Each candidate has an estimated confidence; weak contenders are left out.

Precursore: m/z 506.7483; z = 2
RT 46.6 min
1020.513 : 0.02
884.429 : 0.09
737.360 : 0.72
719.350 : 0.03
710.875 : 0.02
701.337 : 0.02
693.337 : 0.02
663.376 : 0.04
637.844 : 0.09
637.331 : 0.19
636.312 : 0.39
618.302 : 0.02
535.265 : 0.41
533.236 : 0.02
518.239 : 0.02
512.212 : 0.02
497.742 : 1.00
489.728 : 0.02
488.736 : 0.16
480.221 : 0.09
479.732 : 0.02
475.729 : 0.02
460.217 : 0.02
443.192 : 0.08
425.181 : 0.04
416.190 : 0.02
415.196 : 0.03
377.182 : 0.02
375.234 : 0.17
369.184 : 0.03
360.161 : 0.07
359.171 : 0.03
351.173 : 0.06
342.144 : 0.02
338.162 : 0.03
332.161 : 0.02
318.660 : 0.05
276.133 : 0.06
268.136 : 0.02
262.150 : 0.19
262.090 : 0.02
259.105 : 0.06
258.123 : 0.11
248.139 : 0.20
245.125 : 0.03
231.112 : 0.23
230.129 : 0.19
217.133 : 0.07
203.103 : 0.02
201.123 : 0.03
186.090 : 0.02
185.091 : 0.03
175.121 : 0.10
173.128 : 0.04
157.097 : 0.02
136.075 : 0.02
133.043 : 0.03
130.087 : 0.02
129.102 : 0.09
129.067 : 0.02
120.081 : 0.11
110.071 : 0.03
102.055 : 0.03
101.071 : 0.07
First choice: QFTTC[Carbamidomethyl]LSR
ID confidence: confident
Mods: carbamidomethylation on C5
Formula: C42H69N13O14S
Calculated monoisotopic mass: 1011.4808 Da
Intensity explained: 69%
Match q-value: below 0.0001
Residues the ladder does not order: none
Explained peaks: 175.121 -> y1; 262.150 -> y2; 375.234 -> y3; 535.265 -> y4; 268.136 -> y4^2; 636.312 -> y5; 318.660 -> y5^2; 737.360 -> y6; 369.184 -> y6^2; 884.429 -> y7; 276.133 -> b2; 377.182 -> b3; 245.125 -> y2-NH3; 518.239 -> y4-NH3; 618.302 -> y5-H2O; 719.350 -> y6-H2O; 258.123 -> b2-H2O; 259.105 -> b2-NH3; 359.171 -> b3-H2O; 460.217 -> b4-H2O; 101.071 -> a1; 248.139 -> a2; 497.742 -> parent-H2O^2; 173.128 -> internal LS-CO; 185.091 -> internal TT-H2O; 201.123 -> internal LS; 203.103 -> internal TT; 120.081 -> imm. F; 133.043 -> imm. C(cam)

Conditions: Recorded for this sample: material: tempeh; extract: SDS lysate, S-Trap tryptic peptides. Digested with trypsin. How were the spectra acquired? On Orbitrap Exploris 480, using HCD.